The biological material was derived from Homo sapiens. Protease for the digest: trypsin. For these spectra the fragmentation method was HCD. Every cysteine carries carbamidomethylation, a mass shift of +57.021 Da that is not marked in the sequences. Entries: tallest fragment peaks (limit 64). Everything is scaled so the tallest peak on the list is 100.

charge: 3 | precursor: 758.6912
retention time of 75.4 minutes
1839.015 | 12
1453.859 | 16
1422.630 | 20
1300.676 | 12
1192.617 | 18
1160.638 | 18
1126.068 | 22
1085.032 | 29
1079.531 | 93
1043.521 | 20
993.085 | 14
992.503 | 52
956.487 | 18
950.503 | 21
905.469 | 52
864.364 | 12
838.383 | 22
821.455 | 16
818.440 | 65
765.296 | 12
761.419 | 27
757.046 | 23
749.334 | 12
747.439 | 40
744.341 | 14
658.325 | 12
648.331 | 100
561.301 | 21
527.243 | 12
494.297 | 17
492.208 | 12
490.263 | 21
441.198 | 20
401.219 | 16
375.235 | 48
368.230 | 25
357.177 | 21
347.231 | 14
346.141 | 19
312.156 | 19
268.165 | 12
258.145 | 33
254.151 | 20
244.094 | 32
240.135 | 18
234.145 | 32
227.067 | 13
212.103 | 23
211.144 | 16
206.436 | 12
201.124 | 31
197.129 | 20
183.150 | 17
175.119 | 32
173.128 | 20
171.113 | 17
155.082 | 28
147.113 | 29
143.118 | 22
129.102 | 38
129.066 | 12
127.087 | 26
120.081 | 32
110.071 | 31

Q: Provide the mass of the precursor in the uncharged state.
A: 2273.052 Da, where the mass equals 3 times (m/z − 1.00728).

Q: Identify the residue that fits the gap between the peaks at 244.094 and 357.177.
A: Measured gap 113.083 versus residue mass 113.084: a match to leucine or isoleucine (L/I).

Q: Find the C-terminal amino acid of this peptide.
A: It is arginine (R).

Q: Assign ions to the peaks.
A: 120.08 immonium F, 143.12 int. GI-CO, 171.11 int. GI, 173.13 int. LS-CO, 175.12 y1, 201.12 int. LS, 227.07 b2-NH3, 240.14 int. SGI-H2O, 244.09 b2, 258.15 int. SGI, 357.18 b3, 375.24 y3, 441.20 b4-NH3, 490.26 y4, 527.24 b5-H2O, 561.30 y5, 648.33 y6, 761.42 y7, 818.44 y8, 905.47 y9, 992.50 y10, 1079.53 y11, 1192.62 y12

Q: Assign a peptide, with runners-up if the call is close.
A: QDLTSFNM(ox)ELSSSGISADLSR
Confidence: secure, 99%

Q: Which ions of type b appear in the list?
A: b2 and b3.

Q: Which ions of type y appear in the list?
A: y1, y3, y4, y5, y6, y7, y8, y9, y10, y11 and y12.

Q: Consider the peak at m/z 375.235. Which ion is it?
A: At m/z 375.235: y3, corresponding to the last 3 residues (LSR), charge 1+.

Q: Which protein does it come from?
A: Integrin alpha-L (ITGAL, P20701), residues 340 to 360.